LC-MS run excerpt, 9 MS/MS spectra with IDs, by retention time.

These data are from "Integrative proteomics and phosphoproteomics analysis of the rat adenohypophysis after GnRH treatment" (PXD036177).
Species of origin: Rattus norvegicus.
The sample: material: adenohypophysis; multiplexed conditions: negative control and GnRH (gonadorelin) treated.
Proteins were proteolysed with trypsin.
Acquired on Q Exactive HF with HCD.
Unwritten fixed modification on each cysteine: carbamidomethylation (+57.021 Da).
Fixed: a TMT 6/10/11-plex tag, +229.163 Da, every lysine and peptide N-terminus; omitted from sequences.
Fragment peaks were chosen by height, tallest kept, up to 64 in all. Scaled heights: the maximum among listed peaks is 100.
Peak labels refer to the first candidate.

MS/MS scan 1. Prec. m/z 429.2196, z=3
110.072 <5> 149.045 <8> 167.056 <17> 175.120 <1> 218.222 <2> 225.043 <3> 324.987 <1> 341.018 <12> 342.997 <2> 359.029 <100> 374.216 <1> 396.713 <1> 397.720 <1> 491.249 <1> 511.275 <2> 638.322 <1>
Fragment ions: 110.072 -> imm(H) | 175.120 -> y1 | 374.216 -> y3 | 491.249 -> b2 | 511.275 -> y4 | 638.322 -> b3
Peptide call: CTFHHQAR - 0.90

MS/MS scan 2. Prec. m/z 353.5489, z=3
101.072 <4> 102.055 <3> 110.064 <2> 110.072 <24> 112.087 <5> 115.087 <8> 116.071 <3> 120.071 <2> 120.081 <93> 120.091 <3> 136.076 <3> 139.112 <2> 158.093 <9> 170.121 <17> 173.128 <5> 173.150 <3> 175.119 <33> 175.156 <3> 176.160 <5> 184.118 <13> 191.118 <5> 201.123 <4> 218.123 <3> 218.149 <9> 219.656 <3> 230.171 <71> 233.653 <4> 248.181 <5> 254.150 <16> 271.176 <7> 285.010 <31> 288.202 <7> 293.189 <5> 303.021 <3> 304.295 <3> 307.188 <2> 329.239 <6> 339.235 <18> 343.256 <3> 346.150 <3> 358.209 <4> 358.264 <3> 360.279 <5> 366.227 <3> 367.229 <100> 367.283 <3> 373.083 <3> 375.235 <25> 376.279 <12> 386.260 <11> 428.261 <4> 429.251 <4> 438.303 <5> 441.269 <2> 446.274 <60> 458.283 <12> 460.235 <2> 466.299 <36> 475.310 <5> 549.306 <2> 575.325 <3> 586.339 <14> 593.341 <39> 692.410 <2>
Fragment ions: 110.072 -> imm(H) | 112.087 -> imm(R-NH3) | 120.081 -> imm(F) | 158.093 -> y1-NH3 | 173.128 -> int. SL-CO | 175.119 -> y1 | 184.118 -> b1²⁺ | 201.123 -> int. SL | 230.171 -> intact tag | 233.653 -> b2²⁺ | 271.176 -> y2-NH3 | 288.202 -> y2 | 307.188 -> b3²⁺ | 339.235 -> a1 | 358.209 -> y3-NH3 | 367.229 -> b1 | 375.235 -> y3 | 428.261 -> y4-H2O | 438.303 -> a2 | 446.274 -> y4 | 466.299 -> b2 | 575.325 -> y5-H2O | 593.341 -> y5 | 692.410 -> y6
Peptide call: HVFASLR - 0.99

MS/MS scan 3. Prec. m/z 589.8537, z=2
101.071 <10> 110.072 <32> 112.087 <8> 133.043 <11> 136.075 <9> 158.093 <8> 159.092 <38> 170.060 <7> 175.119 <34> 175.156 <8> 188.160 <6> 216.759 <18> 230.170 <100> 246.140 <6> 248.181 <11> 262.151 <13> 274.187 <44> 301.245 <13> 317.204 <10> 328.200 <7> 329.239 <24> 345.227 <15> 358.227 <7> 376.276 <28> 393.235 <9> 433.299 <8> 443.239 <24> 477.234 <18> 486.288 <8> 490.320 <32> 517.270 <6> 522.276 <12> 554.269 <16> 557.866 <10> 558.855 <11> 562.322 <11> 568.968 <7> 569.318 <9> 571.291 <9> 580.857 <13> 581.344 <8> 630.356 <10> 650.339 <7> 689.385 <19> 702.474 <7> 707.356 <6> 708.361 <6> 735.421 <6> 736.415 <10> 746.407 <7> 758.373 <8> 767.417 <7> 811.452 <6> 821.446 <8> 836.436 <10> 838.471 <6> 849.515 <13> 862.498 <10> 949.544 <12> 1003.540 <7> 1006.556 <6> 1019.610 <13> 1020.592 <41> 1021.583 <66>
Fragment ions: 133.043 -> imm(C(cam)) | 230.170 -> intact tag | 317.204 -> b1 | 376.276 -> y1 | 433.299 -> y2 | 477.234 -> b2 | 490.320 -> y3 | 562.322 -> a3 | 580.857 -> precursor-H2O²⁺ | 581.344 -> precursor-NH3²⁺ | 689.385 -> b4 | 702.474 -> y5 | 746.407 -> b5 | 862.498 -> y6
Peptide call: SCIVGGK - 0.98

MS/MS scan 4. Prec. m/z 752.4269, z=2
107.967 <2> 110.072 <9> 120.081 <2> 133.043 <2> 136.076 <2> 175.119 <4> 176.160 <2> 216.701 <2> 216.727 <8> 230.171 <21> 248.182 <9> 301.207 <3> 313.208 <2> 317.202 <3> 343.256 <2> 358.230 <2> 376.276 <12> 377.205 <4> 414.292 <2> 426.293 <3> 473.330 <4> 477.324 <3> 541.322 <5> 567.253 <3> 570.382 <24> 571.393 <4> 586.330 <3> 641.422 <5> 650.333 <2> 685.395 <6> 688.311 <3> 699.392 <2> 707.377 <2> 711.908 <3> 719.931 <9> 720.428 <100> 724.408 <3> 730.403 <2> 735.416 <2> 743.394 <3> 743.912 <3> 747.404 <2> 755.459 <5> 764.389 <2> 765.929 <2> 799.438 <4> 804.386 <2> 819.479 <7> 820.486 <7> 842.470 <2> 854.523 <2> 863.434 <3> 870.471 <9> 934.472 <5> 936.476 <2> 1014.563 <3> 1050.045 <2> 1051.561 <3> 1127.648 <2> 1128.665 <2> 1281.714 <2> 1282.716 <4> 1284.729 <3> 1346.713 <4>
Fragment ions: 133.043 -> imm(C(cam)) | 230.171 -> intact tag | 376.276 -> y1 | 377.205 -> b1 | 426.293 -> b2-CH4SO | 473.330 -> y2 | 570.382 -> y3 | 641.422 -> y4 | 685.395 -> b4-CH4SO | 720.428 -> precursor-CH4SO²⁺ | 743.912 -> precursor-NH3²⁺ | 755.459 -> y5 | 799.438 -> b5-CH4SO | 863.434 -> b5 | 870.471 -> b6-CH4SO | 934.472 -> b6 | 1014.563 -> y7 | 1127.648 -> y8
Peptide call: M(ox)LCVNAPPK - 0.99

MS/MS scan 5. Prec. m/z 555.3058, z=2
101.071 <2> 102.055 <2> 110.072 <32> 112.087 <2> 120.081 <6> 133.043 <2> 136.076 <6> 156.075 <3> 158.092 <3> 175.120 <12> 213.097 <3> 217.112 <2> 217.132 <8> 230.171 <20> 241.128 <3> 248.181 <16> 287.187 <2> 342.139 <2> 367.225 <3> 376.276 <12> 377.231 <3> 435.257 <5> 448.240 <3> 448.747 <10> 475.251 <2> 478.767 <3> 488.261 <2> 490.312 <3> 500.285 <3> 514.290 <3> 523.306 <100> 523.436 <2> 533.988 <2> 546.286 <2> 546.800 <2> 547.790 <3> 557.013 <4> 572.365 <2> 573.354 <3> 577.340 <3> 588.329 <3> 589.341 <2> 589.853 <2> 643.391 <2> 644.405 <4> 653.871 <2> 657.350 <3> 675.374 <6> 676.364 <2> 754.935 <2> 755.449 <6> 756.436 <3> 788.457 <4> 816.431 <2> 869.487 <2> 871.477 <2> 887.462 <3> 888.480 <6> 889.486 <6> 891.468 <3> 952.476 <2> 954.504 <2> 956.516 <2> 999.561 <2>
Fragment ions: 112.087 -> imm(R-NH3) | 158.092 -> y1-NH3 | 175.120 -> y1 | 230.171 -> intact tag | 287.187 -> b1 | 475.251 -> b3 | 523.306 -> precursor-CH4SO²⁺ | 546.800 -> precursor-NH3²⁺ | 588.329 -> b4 | 657.350 -> b5-H2O | 675.374 -> b5 | 788.457 -> b6
Peptide call: GMGLSLM(ox)R - 0.90

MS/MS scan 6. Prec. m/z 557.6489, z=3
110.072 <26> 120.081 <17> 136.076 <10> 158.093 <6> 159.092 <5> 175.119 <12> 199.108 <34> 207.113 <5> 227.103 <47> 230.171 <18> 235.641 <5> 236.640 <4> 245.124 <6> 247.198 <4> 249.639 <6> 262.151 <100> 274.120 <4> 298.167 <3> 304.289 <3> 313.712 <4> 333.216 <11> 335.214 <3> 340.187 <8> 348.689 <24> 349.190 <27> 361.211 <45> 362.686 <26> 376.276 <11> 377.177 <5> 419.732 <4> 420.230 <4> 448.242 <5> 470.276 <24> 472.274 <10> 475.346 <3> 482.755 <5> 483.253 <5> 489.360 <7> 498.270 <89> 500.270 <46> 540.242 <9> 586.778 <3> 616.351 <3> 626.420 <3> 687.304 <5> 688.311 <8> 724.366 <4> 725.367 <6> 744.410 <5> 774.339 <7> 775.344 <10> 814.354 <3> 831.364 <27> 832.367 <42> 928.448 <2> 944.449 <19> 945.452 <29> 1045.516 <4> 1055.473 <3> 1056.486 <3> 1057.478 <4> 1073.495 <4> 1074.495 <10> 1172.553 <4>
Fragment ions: 110.072 -> imm(H) | 159.092 -> imm(W) | 230.171 -> intact tag | 313.712 -> y3²⁺ | 376.276 -> y1 | 489.360 -> y2 | 616.351 -> b4 | 626.420 -> y3 | 744.410 -> b5 | 1045.516 -> b7
Peptide call: EVSAQWDHLK - 0.90
Further peaks fit a co-eluting peptide: MHPELGSFYDSR (3+), giving 175.119 -> y1 | 262.151 -> y2 | 377.177 -> y3 | 498.270 -> b2 | 540.242 -> y4 | 724.366 -> b4 | 774.339 -> y6 | 831.364 -> y7 | 944.449 -> y8 | 1073.495 -> y9

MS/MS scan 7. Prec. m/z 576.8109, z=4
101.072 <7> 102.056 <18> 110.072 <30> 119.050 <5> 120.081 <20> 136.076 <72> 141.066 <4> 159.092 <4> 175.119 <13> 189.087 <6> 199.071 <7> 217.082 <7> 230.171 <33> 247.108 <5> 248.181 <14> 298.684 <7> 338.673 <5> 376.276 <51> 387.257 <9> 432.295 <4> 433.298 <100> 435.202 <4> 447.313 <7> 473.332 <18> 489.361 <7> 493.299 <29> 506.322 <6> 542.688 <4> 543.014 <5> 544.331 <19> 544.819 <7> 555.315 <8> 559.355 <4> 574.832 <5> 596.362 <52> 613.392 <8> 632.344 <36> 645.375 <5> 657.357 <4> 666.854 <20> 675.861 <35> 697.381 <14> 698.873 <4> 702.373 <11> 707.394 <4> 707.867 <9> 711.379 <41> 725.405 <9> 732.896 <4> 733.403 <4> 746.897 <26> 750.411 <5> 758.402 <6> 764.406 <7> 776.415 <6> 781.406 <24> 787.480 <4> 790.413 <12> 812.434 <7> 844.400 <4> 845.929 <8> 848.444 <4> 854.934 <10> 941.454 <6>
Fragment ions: 102.056 -> imm(E) | 136.076 -> imm(Y) | 159.092 -> imm(W) | 189.087 -> int. SE-CO | 199.071 -> int. SE-H2O | 217.082 -> int. SE | 230.171 -> intact tag | 298.684 -> y3²⁺ | 376.276 -> y1 | 387.257 -> b2²⁺ | 433.298 -> y2 | 493.299 -> b4²⁺ | 574.832 -> b5²⁺ | 596.362 -> y3 | 632.344 -> b6²⁺ | 666.854 -> b7-H2O²⁺ | 675.861 -> b7²⁺ | 702.373 -> b8-H2O²⁺ | 707.394 -> y4-H2O | 711.379 -> b8²⁺ | 725.405 -> y4 | 746.897 -> b9²⁺ | 781.406 -> b10-H2O²⁺ | 790.413 -> b10²⁺ | 812.434 -> y5 | 845.929 -> b11-H2O²⁺ | 854.934 -> b11²⁺
Peptide call: WKPDYDSAASEYGK - 0.99

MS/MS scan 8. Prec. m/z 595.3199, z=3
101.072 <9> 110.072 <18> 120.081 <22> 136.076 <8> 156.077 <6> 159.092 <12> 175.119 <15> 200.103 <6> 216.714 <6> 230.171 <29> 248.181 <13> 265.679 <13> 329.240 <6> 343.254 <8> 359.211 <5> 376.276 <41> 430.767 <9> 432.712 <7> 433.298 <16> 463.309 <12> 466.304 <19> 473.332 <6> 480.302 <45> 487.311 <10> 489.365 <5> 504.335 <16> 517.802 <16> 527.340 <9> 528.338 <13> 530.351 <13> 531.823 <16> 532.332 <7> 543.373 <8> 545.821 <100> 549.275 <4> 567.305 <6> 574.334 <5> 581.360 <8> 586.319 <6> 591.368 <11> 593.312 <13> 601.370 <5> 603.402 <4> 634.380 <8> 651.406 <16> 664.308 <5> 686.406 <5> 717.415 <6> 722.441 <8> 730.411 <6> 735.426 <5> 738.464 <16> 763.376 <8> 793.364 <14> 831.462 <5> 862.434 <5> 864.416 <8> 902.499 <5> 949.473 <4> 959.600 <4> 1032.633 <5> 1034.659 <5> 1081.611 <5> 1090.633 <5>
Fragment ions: 120.081 -> imm(F) | 175.119 -> y1 | 230.171 -> intact tag | 487.311 -> b3 | 601.370 -> y5 | 634.380 -> b4 | 717.415 -> b5-H2O | 730.411 -> y6 | 735.426 -> b5 | 831.462 -> y7 | 902.499 -> y8
Peptide call: SLGFTM(ox)ATEEAIIR - 0.90

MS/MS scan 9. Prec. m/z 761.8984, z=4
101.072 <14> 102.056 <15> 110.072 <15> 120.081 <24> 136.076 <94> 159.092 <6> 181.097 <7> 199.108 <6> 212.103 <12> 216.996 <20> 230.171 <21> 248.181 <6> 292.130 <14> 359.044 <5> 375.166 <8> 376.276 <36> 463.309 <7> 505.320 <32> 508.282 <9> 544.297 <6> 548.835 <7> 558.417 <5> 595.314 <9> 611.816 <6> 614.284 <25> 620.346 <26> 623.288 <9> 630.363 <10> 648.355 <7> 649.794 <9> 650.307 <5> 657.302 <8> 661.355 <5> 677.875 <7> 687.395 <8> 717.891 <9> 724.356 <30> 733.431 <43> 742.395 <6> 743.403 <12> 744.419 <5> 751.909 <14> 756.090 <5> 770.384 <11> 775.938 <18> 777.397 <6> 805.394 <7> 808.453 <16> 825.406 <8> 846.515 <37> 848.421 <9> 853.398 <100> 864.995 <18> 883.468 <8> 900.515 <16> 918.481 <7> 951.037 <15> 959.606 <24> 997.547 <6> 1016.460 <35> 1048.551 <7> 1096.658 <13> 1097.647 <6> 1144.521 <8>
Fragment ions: 101.072 -> imm(Q) | 102.056 -> imm(E) | 110.072 -> imm(H) | 120.081 -> imm(F) | 136.076 -> imm(Y) | 230.171 -> intact tag | 292.130 -> int. YQ | 376.276 -> y1 | 505.320 -> y2 | 508.282 -> b2 | 548.835 -> y7²⁺ | 595.314 -> b3 | 620.346 -> y3 | 630.363 -> y8²⁺ | 687.395 -> y9²⁺ | 724.356 -> b4 | 733.431 -> y4 | 743.403 -> y10-NH3²⁺ | 751.909 -> y10²⁺ | 808.453 -> y11²⁺ | 825.406 -> a5 | 846.515 -> y5 | 853.398 -> b5 | 864.995 -> y12²⁺ | 900.515 -> y13²⁺ | 951.037 -> y14²⁺ | 959.606 -> y6 | 1016.460 -> b6 | 1096.658 -> y7 | 1144.521 -> b7
Peptide call: MFSEEYQTALLENYHLILDEK - 0.99